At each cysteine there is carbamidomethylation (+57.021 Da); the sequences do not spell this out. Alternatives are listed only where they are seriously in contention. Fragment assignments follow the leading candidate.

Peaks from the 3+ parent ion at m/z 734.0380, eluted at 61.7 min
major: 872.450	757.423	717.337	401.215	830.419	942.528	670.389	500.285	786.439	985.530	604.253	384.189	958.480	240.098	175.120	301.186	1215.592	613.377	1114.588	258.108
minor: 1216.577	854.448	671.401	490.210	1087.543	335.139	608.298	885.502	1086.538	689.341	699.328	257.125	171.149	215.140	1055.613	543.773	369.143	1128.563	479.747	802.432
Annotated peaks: {"175.12": "y1 +R", "401.22": "y3 +PE", "500.29": "y4 +V", "670.39": "y6 +GI", "757.42": "y7 +S", "872.45": "y8 +D", "985.53": "y9 +I", "490.21": "b3 +[Acetyl]-YFH", "604.25": "b4 +N", "717.34": "b5 +L", "830.42": "b6 +I", "958.48": "b7 +Q", "479.75": "b7++", "1086.54": "b8 +Q", "543.77": "b8++", "1215.59": "b9 +E", "608.30": "b9++", "384.19": "y3-NH3", "335.14": "b2-H2O", "699.33": "b5-H2O", "689.34": "a5", "802.43": "a6", "240.10": "internal-QE-H2O", "257.13": "internal-QQ", "258.11": "internal-QE", "1087.54": "b8 iso1"}
Hits: {"[Acetyl]-YFHNLIQQEIDSGIVPER": 0.80}

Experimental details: The analysed material came from Fusarium graminearum. Sample conditions: extract: stress granule-enriched fraction. enzyme=trypsin. Spectra were acquired on Q Exactive.